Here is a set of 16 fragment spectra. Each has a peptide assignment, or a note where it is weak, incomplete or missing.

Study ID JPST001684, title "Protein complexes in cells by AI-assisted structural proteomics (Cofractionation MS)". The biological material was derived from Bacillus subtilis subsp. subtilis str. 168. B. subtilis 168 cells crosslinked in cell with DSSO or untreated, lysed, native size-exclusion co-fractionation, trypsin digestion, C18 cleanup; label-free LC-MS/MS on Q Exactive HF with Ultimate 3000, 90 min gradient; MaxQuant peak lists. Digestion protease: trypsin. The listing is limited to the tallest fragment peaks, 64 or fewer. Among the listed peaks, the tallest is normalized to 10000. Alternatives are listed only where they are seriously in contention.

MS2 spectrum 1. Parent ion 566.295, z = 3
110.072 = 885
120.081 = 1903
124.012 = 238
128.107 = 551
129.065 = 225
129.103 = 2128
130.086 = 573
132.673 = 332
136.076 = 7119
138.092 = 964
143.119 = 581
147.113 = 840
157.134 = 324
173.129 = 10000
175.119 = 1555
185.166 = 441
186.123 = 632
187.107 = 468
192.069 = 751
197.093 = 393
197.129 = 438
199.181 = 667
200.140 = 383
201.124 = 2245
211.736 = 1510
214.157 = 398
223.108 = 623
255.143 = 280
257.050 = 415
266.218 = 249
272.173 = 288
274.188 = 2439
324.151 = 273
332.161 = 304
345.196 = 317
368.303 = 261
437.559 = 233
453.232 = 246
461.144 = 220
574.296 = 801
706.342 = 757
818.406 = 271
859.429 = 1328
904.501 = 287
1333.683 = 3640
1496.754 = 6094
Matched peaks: 175.119 is y1 +R, 272.173 is y2 +P, 345.196 is y5²⁺ +RFN, 453.232 is y7²⁺ +SE, 574.296 is y9²⁺ +LE, 1333.683 is y11 +SV, 1496.754 is y12 +Y, 201.124 is b2 +SL, 255.143 is y2-NH3, 173.129 is a2, 187.107 is int. SV, 120.081 is imm F, 136.076 is imm Y
Peptide candidates:
  SLYSVLESERFNPR 98%
Bonds covered: 7 of 13
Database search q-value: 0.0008
Measured neutral mass: 1695.863 Da

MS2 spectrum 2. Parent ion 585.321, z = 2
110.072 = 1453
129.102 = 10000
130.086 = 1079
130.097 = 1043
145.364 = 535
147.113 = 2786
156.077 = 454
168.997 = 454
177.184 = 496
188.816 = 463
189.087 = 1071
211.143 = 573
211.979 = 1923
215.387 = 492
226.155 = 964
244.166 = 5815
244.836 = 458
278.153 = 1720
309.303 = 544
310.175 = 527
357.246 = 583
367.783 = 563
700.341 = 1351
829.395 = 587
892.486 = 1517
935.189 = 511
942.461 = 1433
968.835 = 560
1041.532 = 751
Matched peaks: 147.113 is y1 +K, 278.153 is y2 +M, 700.341 is y6, 829.395 is y7 +E, 942.461 is y8 +I, 1041.532 is y9 +V, 892.486 is b8, 129.102 is y1-H2O, 130.086 is y1-NH3, 211.143 is b2-NH3, 110.072 is imm H
Peptide candidates:
  KVIEHGLDMK 99%
Bonds covered: 6 of 9
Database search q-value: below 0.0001
Measured neutral mass: 1168.627 Da

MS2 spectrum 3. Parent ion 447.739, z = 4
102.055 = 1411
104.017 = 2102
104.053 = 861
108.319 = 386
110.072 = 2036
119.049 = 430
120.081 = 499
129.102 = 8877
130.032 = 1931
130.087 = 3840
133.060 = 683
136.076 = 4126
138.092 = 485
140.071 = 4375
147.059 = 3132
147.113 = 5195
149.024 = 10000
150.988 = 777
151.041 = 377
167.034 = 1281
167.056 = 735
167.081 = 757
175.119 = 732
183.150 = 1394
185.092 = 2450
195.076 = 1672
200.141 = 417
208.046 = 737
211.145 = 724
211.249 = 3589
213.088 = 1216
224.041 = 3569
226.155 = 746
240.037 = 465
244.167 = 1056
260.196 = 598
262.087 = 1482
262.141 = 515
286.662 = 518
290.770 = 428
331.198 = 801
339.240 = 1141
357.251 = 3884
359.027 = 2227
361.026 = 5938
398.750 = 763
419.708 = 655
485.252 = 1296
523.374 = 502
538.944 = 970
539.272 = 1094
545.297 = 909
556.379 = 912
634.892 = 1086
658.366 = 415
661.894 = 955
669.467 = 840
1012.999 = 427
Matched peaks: 147.113 is y1 +K, 260.196 is y2 +L, 357.251 is y3 +P, 556.379 is y5 +AK, 669.467 is y6 +L, 634.892 is y12²⁺, 129.102 is y1-H2O, 130.087 is y1-NH3, 339.240 is y3-H2O, 213.088 is b2-H2O, 102.055 is a1
Peptide candidates:
  ETDC[+71.0371]GTDRGILAKPLK 90%
Measured neutral mass: 1786.927 Da

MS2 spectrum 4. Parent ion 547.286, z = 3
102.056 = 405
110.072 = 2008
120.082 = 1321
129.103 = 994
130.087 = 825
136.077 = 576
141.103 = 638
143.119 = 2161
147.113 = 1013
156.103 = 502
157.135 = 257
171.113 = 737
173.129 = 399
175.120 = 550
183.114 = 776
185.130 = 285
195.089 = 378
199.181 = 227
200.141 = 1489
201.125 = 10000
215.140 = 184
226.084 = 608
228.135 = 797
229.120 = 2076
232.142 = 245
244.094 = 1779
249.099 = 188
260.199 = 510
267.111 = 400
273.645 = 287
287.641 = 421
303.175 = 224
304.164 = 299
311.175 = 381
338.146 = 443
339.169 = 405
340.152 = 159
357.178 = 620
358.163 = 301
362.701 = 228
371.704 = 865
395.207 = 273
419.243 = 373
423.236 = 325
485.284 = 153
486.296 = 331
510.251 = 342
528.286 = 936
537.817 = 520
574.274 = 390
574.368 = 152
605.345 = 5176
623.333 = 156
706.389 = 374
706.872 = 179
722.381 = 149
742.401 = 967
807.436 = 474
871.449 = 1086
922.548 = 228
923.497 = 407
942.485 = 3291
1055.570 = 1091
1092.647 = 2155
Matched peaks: 175.120 is y1 +R, 232.142 is y2 +G, 395.207 is y3 +Y, 605.345 is y5 +PL, 303.175 is y5²⁺, 742.401 is y6 +H, 371.704 is y6²⁺, 871.449 is y7 +E, 942.485 is y8 +A, 1055.570 is y9 +I, 528.286 is y9²⁺, 229.120 is b2 +DL, 358.163 is b3 +E, 623.333 is b11²⁺, 340.152 is b3-H2O, 201.125 is a2, 157.135 is int. IA-CO, 185.130 is int. IA, 200.141 is int. NI-CO, 226.084 is int. EN-H2O, 228.135 is int. NI, 244.094 is int. EN, 249.099 is int. EH-H2O, 267.111 is int. EH, 338.146 is int. AEH, 339.169 is int. LEN-H2O, 357.178 is int. LEN, 102.056 is imm E, 110.072 is imm H, 136.077 is imm Y
Peptide candidates:
  DLENIIAEHPLYGR 99%
Bonds covered: 10 of 13
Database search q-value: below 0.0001
Measured neutral mass: 1638.836 Da

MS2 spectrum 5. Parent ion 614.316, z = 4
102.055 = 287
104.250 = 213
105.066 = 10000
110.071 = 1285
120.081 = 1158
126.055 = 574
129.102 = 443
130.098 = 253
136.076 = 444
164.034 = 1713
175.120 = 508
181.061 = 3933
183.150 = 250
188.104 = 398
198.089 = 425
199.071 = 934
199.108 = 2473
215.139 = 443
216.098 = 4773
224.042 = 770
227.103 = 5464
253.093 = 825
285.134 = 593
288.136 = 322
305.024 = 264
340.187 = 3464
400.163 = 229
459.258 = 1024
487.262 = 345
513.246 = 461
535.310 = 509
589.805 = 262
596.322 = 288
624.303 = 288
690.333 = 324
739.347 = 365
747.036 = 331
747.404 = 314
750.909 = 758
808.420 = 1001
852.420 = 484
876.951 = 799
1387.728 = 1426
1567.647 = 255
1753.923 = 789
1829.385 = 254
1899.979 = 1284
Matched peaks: 175.120 is y1 +R, 535.310 is y4 +RFG, 1387.728 is y12, 750.909 is y13²⁺ +L, 808.420 is y14²⁺ +D, 876.951 is y15²⁺ +H, 1899.979 is y16 +F, 216.098 is b2 +SQ, 690.333 is y6-NH3, 198.089 is b2-H2O, 199.071 is b2-NH3, 188.104 is a2, 340.187 is int. PEL, 400.163 is int. FHD, 513.246 is int. LFHD, 102.055 is imm E, 110.071 is imm H, 120.081 is imm F
Peptide candidates:
  SQPELFHDLPLEEVIGDRFGR 90%
Bonds covered: 8 of 20
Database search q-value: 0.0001
Measured neutral mass: 2453.235 Da

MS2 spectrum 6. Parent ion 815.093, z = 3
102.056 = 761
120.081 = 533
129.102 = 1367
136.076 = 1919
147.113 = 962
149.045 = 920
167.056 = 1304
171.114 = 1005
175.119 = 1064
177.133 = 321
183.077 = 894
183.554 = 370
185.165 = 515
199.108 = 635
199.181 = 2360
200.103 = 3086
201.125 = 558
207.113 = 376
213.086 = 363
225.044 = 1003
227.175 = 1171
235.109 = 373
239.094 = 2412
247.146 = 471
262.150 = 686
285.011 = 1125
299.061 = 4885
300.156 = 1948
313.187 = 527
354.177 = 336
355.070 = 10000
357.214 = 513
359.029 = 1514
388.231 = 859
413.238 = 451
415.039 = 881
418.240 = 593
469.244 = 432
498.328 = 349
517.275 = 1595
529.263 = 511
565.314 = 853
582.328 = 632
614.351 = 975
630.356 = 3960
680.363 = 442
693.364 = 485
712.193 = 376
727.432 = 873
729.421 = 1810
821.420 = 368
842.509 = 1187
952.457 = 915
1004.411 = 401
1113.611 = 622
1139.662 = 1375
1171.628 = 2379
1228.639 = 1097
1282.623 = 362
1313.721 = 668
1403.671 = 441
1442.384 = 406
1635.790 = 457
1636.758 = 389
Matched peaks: 175.119 is y1 +R, 262.150 is y2 +S, 418.240 is y4 +GV, 565.314 is y5 +F, 693.364 is y6 +Q, 821.420 is y7 +Q, 952.457 is y8 +M, 1635.790 is y14, 227.175 is b2 +IL, 199.181 is a2, 102.056 is imm E, 120.081 is imm F
Peptide candidates:
  ILPDQKIPTENELMQQFGVSR 90%
Bonds covered: 9 of 20
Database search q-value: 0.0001
Measured neutral mass: 2442.257 Da

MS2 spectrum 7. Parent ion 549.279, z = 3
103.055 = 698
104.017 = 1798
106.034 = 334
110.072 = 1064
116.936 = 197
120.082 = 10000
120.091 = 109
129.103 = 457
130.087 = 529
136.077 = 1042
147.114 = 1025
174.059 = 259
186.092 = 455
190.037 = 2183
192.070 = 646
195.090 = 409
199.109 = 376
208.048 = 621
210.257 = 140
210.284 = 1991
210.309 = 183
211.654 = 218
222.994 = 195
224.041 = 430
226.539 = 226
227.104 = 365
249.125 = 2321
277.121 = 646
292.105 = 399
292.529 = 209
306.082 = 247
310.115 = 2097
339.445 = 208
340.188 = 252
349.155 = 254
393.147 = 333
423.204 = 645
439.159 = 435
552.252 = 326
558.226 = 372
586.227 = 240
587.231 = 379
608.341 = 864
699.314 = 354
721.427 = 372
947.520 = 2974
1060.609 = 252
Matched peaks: 147.114 is y1 +K, 608.341 is y5, 721.427 is y6 +I, 947.520 is y8 +PE, 1060.609 is y9 +L, 277.121 is b2 +FE, 586.227 is b5 +DGH, 699.314 is b6 +L, 129.103 is y1-H2O, 130.087 is y1-NH3, 249.125 is a2, 195.090 is int. GH, 199.109 is int. PE-CO, 227.104 is int. PE, 310.115 is int. DGH, 340.188 is int. LPE, 349.155 is int. YNA, 439.159 is int. EDGH, 110.072 is imm H, 120.082 is imm F, 136.077 is imm Y
Peptide candidates:
  FEDGHLPEIYNAIK 90%
Bonds covered: 6 of 13
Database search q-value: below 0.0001
Measured neutral mass: 1644.815 Da

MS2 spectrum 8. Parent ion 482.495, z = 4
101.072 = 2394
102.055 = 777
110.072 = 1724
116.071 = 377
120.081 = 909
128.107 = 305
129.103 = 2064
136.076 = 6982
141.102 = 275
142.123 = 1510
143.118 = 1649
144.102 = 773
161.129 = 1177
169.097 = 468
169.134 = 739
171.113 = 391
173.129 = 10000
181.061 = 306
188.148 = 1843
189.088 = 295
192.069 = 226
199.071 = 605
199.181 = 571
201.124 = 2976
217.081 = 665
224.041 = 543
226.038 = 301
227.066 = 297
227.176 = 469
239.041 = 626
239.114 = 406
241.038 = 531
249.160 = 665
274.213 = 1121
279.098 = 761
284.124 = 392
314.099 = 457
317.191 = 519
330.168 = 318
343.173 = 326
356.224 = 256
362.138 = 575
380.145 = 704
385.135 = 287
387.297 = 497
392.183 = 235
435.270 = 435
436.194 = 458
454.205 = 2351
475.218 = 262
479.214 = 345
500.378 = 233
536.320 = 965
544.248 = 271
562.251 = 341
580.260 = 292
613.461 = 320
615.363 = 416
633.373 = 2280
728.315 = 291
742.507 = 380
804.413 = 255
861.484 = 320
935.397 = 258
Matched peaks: 435.270 is y3 +FLR, 536.320 is y4 +T, 633.373 is y5 +P, 317.191 is y5²⁺, 861.484 is y7 +DI, 239.114 is b2 +HT, 454.205 is b4 +SQ, 615.363 is y5-H2O, 436.194 is b4-H2O, 101.072 is imm Q, 110.072 is imm H, 120.081 is imm F
Peptide candidates:
  HTSQPADDTLDIPTFLR 90%
Bonds covered: 6 of 16
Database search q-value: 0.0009
Measured neutral mass: 1925.951 Da

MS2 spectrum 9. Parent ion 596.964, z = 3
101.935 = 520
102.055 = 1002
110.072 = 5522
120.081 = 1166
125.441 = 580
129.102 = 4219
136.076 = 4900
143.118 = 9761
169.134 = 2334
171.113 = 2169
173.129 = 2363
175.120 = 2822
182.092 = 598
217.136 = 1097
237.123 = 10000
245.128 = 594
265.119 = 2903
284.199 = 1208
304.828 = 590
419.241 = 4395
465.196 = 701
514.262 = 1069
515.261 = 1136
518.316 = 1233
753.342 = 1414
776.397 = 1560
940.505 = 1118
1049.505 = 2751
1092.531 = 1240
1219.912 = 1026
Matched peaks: 175.120 is y1 +R, 419.241 is y3 +PF, 518.316 is y4 +V, 776.397 is y6 +EE, 1049.505 is y8 +C[+71.0371]V, 753.342 is y12²⁺, 171.113 is b2 +GI, 284.199 is b3 +I, 143.118 is a2, 217.136 is int. PF-CO, 245.128 is int. PF, 102.055 is imm E, 110.072 is imm H, 120.081 is imm F
Peptide candidates:
  GIIMSTHC[+71.0371]VEEVPFR 90%
Measured neutral mass: 1787.870 Da

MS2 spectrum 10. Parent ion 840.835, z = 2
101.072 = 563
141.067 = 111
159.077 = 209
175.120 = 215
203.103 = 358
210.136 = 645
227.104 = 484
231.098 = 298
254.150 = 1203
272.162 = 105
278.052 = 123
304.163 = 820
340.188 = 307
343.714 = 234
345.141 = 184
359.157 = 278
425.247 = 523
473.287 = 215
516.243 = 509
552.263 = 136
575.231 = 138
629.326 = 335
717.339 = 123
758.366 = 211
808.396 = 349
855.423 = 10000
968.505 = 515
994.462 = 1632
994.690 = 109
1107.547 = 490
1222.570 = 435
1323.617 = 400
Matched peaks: 175.120 is y1 +R, 304.163 is y2 +E, 101.072 is imm Q
Peptide candidates:
  GQYDM[+15.9949]ESGFQAM[+15.9949]ER 60%
Measured neutral mass: 1679.655 Da

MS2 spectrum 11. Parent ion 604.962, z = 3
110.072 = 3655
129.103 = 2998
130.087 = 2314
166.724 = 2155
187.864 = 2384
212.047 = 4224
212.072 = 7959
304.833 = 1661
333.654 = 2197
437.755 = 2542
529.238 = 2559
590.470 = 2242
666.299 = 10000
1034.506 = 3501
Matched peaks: 1034.506 is y10, 529.238 is b4, 666.299 is b5 +H, 333.654 is b5²⁺, 129.103 is y1-H2O, 130.087 is y1-NH3, 110.072 is imm H
Peptide candidates:
  QREDHIAGEITSAEEK 60%
Measured neutral mass: 1811.864 Da

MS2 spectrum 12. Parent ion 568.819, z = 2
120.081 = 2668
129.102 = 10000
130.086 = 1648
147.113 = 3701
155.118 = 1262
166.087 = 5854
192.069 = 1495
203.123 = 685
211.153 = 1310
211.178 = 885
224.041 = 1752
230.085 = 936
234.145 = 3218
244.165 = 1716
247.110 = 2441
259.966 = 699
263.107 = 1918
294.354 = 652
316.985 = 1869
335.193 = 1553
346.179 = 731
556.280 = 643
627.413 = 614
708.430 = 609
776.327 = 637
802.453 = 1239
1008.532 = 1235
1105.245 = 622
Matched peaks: 147.113 is y1 +K, 234.145 is y2 +S, 335.193 is y3 +T, 708.430 is y6 +IFI, 1008.532 is y9 +GQD, 802.453 is b7, 129.102 is y1-H2O, 130.086 is y1-NH3, 120.081 is imm F
Peptide candidates:
  KGQDIFITSK 99%
Bonds covered: 5 of 9
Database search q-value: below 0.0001
Measured neutral mass: 1135.623 Da

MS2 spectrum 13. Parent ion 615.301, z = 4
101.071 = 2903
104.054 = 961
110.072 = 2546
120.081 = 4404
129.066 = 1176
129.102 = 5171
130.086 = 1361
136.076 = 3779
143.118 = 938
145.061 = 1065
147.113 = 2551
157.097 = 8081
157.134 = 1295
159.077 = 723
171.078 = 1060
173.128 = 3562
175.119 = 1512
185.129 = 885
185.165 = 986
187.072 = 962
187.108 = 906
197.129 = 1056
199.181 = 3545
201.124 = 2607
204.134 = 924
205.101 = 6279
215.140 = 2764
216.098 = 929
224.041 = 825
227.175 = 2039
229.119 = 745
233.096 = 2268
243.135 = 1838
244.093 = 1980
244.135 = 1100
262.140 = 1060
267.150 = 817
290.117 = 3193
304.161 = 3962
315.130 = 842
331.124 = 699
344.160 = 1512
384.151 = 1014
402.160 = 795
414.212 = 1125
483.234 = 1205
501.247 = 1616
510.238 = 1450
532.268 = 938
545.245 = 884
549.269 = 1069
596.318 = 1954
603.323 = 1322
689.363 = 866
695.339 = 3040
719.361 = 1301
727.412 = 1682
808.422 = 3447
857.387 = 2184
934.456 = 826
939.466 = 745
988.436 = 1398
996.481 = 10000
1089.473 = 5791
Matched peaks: 147.113 is y1 +K, 262.140 is y2 +D, 549.269 is y4 +TW, 857.387 is y7 +GNH, 988.436 is y8 +M, 1089.473 is y9 +T, 545.245 is y9²⁺, 414.212 is b3 +IYH, 501.247 is b4 +S, 727.412 is b6 +LI, 129.102 is y1-H2O, 130.086 is y1-NH3, 216.098 is y3-NH3²⁺, 483.234 is b4-H2O, 596.318 is b5-H2O, 244.093 is int. GAD, 290.117 is int. TMG, 315.130 is int. GADA, 331.124 is int. SGAD, 344.160 is int. QSGA, 101.071 is imm Q, 104.054 is imm M, 110.072 is imm H, 136.076 is imm Y
Peptide candidates:
  IYHSLIQSGADAITMGNHTWDK 90%
Bonds covered: 9 of 21
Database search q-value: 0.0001
Measured neutral mass: 2457.175 Da

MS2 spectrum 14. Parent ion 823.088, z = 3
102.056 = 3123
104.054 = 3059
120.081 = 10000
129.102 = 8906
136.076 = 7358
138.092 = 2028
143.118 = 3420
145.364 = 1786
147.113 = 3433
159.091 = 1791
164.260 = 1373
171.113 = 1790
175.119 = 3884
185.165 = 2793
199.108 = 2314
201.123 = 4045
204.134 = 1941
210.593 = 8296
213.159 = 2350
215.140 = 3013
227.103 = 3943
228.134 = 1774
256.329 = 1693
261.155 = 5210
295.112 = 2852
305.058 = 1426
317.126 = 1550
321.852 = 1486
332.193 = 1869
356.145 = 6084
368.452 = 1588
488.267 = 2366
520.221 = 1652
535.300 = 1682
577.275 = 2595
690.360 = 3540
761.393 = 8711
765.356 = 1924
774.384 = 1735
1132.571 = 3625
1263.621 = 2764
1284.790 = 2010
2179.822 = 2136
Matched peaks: 147.113 is y1 +K, 261.155 is y2 +N, 332.193 is y3 +A, 577.275 is y5 +NM, 690.360 is y6 +L, 761.393 is y7 +A, 1132.571 is y11, 1263.621 is y12 +M, 295.112 is b2 +M[+15.9949]F, 765.356 is b7, 129.102 is y1-H2O, 228.134 is int. GLG, 317.126 is int. NMA, 104.054 is imm M, 120.081 is imm F
Peptide candidates:
  M[+15.9949]FNSIGVIGLGVMGSNIALNMANK 90%
Bonds covered: 10 of 23
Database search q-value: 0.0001
Measured neutral mass: 2466.242 Da

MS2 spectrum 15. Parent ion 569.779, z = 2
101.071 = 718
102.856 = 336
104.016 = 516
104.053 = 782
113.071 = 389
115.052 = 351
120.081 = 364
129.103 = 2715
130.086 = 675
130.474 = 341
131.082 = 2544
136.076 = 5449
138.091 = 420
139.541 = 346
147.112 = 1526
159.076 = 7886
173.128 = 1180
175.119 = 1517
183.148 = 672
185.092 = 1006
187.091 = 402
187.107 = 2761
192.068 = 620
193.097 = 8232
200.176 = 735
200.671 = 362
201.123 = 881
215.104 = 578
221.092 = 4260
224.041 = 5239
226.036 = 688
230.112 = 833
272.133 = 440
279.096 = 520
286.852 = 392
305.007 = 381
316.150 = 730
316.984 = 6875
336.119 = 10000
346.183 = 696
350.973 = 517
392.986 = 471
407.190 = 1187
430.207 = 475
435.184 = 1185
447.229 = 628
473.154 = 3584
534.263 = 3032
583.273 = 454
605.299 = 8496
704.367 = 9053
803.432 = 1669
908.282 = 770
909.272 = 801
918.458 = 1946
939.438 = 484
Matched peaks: 175.119 is y1 +R, 346.183 is y3 +GN, 447.229 is y4 +T, 704.367 is y7 +VAS, 803.432 is y8 +V, 918.458 is y9 +D, 221.092 is b2 +GY, 336.119 is b3 +D, 435.184 is b4 +V, 605.299 is b6 +VA, 272.133 is y2-NH3, 430.207 is y4-NH3, 193.097 is a2, 407.190 is a4, 131.082 is int. AS-CO, 159.076 is int. AS, 187.107 is int. DV-CO, 215.104 is int. DV, 279.096 is int. YD, 136.076 is imm Y
Peptide candidates:
  GYDVVASTGNR 99%
Bonds covered: 7 of 10
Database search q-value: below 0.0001
Measured neutral mass: 1137.543 Da

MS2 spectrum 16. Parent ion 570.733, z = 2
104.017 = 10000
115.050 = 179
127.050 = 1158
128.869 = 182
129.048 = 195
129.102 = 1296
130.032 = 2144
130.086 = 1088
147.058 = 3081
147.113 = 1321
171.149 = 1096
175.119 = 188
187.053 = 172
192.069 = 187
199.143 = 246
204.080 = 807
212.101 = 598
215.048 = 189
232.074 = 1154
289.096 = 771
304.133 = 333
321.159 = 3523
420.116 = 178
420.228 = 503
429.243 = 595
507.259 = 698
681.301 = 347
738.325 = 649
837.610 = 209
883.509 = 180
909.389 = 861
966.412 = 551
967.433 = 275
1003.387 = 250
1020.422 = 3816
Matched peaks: 147.113 is y1 +K, 321.159 is y2 +C[+71.0371], 420.228 is y3 +V, 507.259 is y4 +S, 681.301 is y5 +C[+71.0371], 738.325 is y6 +G, 909.389 is y8 +GN, 966.412 is y9 +G, 232.074 is b2 +C[+71.0371]G, 289.096 is b3 +G, 129.102 is y1-H2O, 130.086 is y1-NH3, 304.133 is y2-NH3, 147.058 is a1, 204.080 is a2, 115.050 is int. GG
Peptide candidates:
  C[+71.0371]GGNGC[+71.0371]SVC[+71.0371]K 90%
Measured neutral mass: 1139.451 Da